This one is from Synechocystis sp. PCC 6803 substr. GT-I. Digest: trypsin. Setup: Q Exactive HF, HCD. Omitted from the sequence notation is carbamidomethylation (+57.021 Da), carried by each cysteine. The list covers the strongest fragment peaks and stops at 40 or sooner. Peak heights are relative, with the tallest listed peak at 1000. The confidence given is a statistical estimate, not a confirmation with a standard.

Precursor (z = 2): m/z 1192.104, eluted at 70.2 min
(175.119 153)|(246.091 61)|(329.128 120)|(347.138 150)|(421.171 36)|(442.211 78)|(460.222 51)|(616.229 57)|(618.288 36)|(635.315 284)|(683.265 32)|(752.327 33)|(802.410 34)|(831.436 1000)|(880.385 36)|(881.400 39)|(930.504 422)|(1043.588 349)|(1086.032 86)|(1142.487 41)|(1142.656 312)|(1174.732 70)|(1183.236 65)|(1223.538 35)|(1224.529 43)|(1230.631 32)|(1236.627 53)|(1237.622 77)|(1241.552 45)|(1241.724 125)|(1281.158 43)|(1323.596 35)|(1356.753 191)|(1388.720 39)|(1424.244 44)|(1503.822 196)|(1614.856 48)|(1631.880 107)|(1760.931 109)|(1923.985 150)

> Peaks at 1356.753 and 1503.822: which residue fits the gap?
Spacing 147.069 -> phenylalanine (F), residue mass 147.068.

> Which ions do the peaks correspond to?
175.119 is y1, 635.315 is y5, 831.436 is y7, 930.504 is y8, 1043.588 is y9, 1142.656 is y10, 1241.724 is y11, 1356.753 is y12, 1503.822 is y13, 1631.880 is y14, 1760.931 is y15, 1923.985 is y16, 246.091 is b2, 347.138 is b3, 460.222 is b4, 752.327 is b6, 880.385 is b7, 1142.487 is b9, 1241.552 is b10, 618.288 is y5-NH3, 1614.856 is y14-NH3, 329.128 is b3-H2O, 442.211 is b4-H2O, 1223.538 is b10-H2O, 1224.529 is b10-NH3, 1323.596 is b11-NH3, 421.171 is int(YEQ)

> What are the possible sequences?
  MNTIYEQFDVVIVPVPFTDR 99%

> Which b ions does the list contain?
b2, b3, b4, b6, b7, b9 and b10.

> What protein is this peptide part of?
Sll1130 protein (sll1130, P73488), residues 1 to 20.

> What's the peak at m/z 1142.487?
m/z 1142.487 is due to b9, that is, the first 9 residues (MNTIYEQFD), charge 1+.

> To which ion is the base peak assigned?
Ion: y7. m/z: 831.436. Corresponds to the last 7 residues (PVPFTDR), charge 1+.